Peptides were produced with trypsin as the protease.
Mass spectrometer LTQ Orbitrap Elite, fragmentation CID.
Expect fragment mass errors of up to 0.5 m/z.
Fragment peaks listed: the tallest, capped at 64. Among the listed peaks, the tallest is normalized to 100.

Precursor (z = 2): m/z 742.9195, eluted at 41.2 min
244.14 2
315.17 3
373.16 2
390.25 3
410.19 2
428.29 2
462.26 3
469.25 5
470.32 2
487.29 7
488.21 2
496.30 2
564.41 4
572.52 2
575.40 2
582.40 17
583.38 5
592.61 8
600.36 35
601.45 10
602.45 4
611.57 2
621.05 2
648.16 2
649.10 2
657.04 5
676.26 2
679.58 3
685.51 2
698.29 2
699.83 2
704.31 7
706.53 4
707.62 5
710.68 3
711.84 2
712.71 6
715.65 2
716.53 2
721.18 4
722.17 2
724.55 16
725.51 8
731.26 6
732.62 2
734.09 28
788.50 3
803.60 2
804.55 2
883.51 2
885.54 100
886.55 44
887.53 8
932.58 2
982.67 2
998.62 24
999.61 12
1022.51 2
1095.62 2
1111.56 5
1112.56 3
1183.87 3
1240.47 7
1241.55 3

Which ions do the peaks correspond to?
y4-NH3 373.16, y4 390.25, b5-H2O 469.25, b5 487.29, b5 isotope 488.21, b6-H2O 582.40, y12++ 592.61, b6 600.36, b6 isotope 601.45, y6 602.45, y13++ 657.04, y14++ 707.62, prec-H2O++ 734.09, y8 788.50, b9 883.51, y9 885.54, y9 isotope 886.55, b10 982.67, y10 998.62, y10 isotope 999.61, b11 1095.62, y12 1183.87

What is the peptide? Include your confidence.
{"ATEGKIPGEVISGVK": "near certain, 99%"}

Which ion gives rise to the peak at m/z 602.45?
For m/z 602.45, the assignment is y6: the last 6 residues (VISGVK), charge 1+.

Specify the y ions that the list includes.
y4, y6, y8, y9, y10, y12, y13 and y14.